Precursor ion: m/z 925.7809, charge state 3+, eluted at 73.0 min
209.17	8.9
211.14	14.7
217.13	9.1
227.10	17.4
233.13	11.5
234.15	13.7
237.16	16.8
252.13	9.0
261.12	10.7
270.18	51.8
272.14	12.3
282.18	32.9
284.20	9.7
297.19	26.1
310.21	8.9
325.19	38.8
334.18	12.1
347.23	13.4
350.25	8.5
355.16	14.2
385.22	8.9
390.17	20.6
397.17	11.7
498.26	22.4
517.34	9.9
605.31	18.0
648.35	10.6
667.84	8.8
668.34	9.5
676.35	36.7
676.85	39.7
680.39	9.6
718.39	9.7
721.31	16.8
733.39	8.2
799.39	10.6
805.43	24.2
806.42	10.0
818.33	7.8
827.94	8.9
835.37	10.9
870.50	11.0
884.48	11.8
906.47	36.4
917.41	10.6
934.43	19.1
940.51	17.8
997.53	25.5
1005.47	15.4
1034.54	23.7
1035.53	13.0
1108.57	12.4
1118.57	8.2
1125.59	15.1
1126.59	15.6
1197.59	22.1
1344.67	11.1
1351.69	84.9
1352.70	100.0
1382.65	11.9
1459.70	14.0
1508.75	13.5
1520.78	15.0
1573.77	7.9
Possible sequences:
1) NSYENLNVPTALDFYQTSLRDPAF, 0.99
Mods: none | Formula: C125H183N31O41 | Calculated mass: 2774.3188 Da | Precursor mass error: +0.8 ppm | Cleavages seen: 12 of 23 | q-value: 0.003 | Protein match: Arylphorin-like (LOC113516215, A0ABM3N0F0) | Residues: 405-428 | Protein's organism: Galleria mellonella | Measured neutral mass: 2774.321 Da | Peptide ends: one end was not made by the enzyme
Marked peaks: 906.47 y8; 805.43 y7; 1034.54 y9; 498.26 int. PTALD; 1197.59 y10; 934.43 b8; 605.31 y5; 721.31 b6; 1459.70 y12; 334.18 y3; 1344.67 y11; 835.37 b7; 917.41 b8-NH3; 718.39 y6; 385.22 int. LRD; 818.33 b7-NH3

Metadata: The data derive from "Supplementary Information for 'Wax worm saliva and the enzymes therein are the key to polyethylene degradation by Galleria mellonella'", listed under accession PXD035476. The specimen is from Galleria mellonella. Conditions of this sample: material: saliva; time: larva; medium: beeswax. The proteins had been digested by trypsin. Which instrument? Q Exactive HF.